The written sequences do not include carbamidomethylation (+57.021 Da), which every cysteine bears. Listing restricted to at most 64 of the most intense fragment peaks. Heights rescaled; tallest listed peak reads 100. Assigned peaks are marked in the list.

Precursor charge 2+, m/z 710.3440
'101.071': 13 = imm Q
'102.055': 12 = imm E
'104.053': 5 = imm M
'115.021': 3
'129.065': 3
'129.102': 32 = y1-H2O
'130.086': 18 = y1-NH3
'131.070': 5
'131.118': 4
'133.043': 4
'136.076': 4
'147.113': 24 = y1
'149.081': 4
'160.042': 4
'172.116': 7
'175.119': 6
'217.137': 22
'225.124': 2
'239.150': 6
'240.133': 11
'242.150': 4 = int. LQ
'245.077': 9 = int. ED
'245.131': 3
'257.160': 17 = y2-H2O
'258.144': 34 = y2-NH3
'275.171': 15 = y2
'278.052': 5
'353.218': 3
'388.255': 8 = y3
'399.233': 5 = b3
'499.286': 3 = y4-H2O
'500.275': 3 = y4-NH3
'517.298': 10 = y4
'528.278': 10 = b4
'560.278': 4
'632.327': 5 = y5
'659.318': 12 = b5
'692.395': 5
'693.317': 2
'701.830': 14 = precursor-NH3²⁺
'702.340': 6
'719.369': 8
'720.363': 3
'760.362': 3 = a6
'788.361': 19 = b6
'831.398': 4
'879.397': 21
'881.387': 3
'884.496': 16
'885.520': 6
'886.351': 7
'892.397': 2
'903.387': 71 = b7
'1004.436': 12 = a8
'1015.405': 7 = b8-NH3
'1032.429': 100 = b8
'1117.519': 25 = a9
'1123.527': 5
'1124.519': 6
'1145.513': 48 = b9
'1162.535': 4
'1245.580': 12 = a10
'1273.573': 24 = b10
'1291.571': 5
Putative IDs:
  RIEEMEDELQK: very high, 99%
Modified residues: none; Error: +1.6 ppm; Bonds covered: 8 of 10; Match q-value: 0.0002; Protein: Transport and Golgi organization protein 1 homolog (MIA3, Q5JRA6); Position in protein: 1572-1582; Protein's organism: Homo sapiens; Observed mass: 1418.673 Da; Residues whose order the peaks leave open: R1-E3

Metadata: Sample origin: Homo sapiens. Experimental condition: material: cultured cells incubated with human plasma; treatment: human plasma and biotin (TurboID proximity labeling); extract: streptavidin pull-down of biotinylated proteins. Protease: trypsin. The fragmentation method was HCD, and the measurements were made on Q Exactive.